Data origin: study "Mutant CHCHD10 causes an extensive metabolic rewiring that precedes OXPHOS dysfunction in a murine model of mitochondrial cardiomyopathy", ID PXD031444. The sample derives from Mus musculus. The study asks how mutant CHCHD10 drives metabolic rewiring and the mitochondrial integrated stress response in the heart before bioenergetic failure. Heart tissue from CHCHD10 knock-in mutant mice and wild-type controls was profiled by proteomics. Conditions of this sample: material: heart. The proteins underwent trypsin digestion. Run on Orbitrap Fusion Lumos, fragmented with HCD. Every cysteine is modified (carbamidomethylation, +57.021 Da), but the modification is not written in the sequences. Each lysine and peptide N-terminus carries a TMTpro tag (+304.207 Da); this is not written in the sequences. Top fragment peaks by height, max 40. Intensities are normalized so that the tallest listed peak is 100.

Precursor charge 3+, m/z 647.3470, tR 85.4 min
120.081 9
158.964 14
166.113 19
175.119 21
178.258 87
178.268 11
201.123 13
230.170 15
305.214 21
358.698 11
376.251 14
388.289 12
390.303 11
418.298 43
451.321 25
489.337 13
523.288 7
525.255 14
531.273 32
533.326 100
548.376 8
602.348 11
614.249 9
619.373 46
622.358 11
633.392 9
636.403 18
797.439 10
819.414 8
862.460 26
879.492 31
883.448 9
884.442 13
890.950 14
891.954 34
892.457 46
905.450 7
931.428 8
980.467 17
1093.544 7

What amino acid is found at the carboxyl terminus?
R, that is, arginine.

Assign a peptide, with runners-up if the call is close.
ALFAGDIEEMVERR (0.99)

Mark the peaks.
175.119: y1, 166.113: y2 2+, 819.414: y6, 531.273: y8 2+, 376.251: b1, 489.337: b2, 636.403: b3, 879.492: b6, 931.428: y7-NH3, 120.081: imm. F, 305.214: tag ion

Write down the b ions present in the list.
b1, b2, b3 and b6.

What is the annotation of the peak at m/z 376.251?
Ion b1 is the peak at m/z 376.251: the first residue (A), charge 1+.

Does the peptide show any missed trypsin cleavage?
1: after R13.